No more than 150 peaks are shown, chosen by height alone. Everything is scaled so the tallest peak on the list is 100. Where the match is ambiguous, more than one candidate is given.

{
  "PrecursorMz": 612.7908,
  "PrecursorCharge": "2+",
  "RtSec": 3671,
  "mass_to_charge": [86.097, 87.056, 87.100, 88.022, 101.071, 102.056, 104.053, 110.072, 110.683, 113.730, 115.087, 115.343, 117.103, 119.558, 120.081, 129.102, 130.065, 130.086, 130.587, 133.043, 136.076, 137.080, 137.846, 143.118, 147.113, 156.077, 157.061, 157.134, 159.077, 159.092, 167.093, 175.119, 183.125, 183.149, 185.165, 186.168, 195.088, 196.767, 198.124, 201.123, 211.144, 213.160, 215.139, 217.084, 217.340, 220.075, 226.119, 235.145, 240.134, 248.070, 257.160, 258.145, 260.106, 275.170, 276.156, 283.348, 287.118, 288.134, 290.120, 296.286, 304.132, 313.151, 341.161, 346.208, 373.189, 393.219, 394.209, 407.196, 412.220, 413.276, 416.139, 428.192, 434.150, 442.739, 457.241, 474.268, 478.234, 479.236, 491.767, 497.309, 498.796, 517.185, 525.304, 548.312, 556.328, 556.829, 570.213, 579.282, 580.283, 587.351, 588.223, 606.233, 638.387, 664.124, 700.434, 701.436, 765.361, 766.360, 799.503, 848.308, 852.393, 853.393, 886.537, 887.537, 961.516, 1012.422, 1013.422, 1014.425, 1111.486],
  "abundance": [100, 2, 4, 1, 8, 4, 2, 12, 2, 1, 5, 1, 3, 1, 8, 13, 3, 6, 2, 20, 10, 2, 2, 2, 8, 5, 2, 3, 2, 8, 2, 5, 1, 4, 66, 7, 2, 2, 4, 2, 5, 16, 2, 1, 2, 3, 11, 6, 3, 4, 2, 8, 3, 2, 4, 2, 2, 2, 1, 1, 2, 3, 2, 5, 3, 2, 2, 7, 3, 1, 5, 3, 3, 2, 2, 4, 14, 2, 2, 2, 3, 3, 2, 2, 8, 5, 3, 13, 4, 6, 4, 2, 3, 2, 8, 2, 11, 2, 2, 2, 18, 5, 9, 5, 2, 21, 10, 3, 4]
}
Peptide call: IVC[Carbamidomethyl]SWTAMEK
Chance of being right: 0.99
Elemental formula: C53H85N13O16S2
Theoretical neutral mass: 1223.5679 Da
Precursor error: -0.7 ppm
Explained intensity: 62%
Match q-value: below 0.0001
From protein: Phytanoyl-CoA dioxygenase, peroxisomal (phyh, A0A8P4K2P9)
Position in protein: 185-194
Neutral mass: 1223.567 Da
Residues the ladder does not order: none
Peak assignments:
86.097  imm. L/I
185.165  a2
1012.422  y8
133.043  imm. C(cam)
852.393  y7
213.160  b2
478.234  y4
579.282  y5
129.102  y1-H2O
765.361  y6
1013.422  y8 isotope
258.145  y2-H2O
159.092  imm. W
147.113  y1
186.168  a2 isotope
407.196  y3
130.086  y1-NH3
853.393  y7 isotope
416.139  int C[Carbamidomethyl]SW-H2O
248.070  int C[Carbamidomethyl]S
276.156  y2
87.100  imm. L/I isotope
580.283  y5 isotope
102.056  imm. E
1111.486  y9
1014.425  y8 2nd isotope
260.106  int VC[Carbamidomethyl]
220.075  int C[Carbamidomethyl]S-CO
373.189  b3
434.150  int C[Carbamidomethyl]SW
766.360  y6 isotope
479.236  y4 isotope
104.053  imm. M
288.134  int WT
304.132  int TAM
Another precursor seems to contribute: LPQSVLLQAQK (2+, m/z 612.87): b2 211.144, y2 275.170, y3 346.208, y4 474.268, b5 525.304, y5 587.351, b6 638.387, y6 700.434, y7 799.503, y8 886.537

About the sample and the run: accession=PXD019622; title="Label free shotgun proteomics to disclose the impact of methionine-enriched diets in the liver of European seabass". Origin (species): Dicentrarchus labrax. Sample details: material: liver; time: 85 days of feeding. The enzyme used for digestion was trypsin. The spectra were recorded on Q Exactive.